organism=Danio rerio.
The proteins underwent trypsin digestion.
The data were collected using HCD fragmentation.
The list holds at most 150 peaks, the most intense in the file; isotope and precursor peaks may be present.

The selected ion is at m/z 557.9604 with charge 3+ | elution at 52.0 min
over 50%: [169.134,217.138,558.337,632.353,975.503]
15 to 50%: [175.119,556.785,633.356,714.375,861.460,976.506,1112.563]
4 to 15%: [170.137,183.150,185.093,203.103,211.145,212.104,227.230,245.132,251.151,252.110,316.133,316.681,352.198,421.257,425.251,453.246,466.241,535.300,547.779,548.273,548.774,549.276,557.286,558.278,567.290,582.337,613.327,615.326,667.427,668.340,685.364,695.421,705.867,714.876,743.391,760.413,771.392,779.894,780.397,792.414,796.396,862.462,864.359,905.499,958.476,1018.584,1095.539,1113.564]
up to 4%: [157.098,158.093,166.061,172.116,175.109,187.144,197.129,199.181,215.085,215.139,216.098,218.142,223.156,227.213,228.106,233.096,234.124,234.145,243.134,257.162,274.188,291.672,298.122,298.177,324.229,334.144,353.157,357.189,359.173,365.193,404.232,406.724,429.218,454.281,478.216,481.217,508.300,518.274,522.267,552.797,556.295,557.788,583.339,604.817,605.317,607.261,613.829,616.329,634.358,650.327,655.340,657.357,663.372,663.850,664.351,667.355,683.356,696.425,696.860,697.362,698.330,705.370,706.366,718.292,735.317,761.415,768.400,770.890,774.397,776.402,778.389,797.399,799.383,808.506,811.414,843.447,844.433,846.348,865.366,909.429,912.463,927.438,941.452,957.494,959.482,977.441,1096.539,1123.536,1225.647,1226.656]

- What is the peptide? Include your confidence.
  LMTTLHNTQPNFVR
Assignment confidence: very strong, 99%

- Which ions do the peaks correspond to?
  158.093 y1-NH3; 175.109 int TT-CO; 175.119 y1; 185.093 int TT-H2O; 187.144 int TL-CO; 197.129 int TL-H2O; 203.103 int TT; 212.104 int PN; 215.085 int MT-H2O; 215.139 int TL; 216.098 int NT; 217.138 a2; 218.142 a2 isotope; 223.156 int LH-CO; 233.096 int MT; 245.132 b2; 251.151 int LH; 252.110 int HN; 257.162 y2-NH3; 274.188 y2; 316.133 int MTT-H2O; 316.681 y5^2; 334.144 int MTT; 352.198 int TLH; 353.157 int HNT; 359.173 int PNF; 365.193 int LHN; 404.232 y3-NH3; 421.257 y3; 429.218 b4-H2O; 453.246 int TTLH; 466.241 int TLHN; 481.217 int HNTQ; 518.274 y4-NH3; 535.300 y4; 547.779 y9-H2O^2; 548.273 y9-NH3^2; 548.774 y9-NH3^2 isotope; 549.276 y9-NH3^2 2nd isotope; 604.817 y10-NH3^2; 605.317 y10-NH3^2 isotope; 613.327 y10^2; 613.829 y10^2 isotope; 615.326 y5-NH3; 616.329 y5-NH3 isotope; 632.353 y5; 633.356 y5 isotope; 634.358 y5 2nd isotope; 655.340 y11-NH3^2; 663.850 y11^2; 664.351 y11^2 isotope; 705.370 y12-H2O^2; 705.867 y12-NH3^2; 706.366 y12-NH3^2 isotope; 714.375 y12^2; 714.876 y12^2 isotope; 743.391 y6-NH3; 760.413 y6; 761.415 y6 isotope; 770.890 y13-H2O^2; 771.392 y13-H2O^2 isotope; 779.894 y13^2; 780.397 y13^2 isotope; 811.414 b7; 843.447 y7-H2O; 844.433 y7-NH3; 861.460 y7; 862.462 y7 isotope; 912.463 b8; 957.494 y8-H2O; 958.476 y8-NH3; 959.482 y8-NH3 isotope; 975.503 y8; 976.506 y8 isotope; 1095.539 y9-NH3; 1096.539 y9-NH3 isotope; 1112.563 y9; 1113.564 y9 isotope; 1225.647 y10; 1226.656 y10 isotope

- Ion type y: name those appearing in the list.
  y1, y2, y3, y4, y5, y6, y7, y8, y9, y10, y11, y12 and y13.

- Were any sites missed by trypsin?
  None.

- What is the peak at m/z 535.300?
  m/z 535.300 represents y4, namely the last 4 residues (NFVR), charge 1+.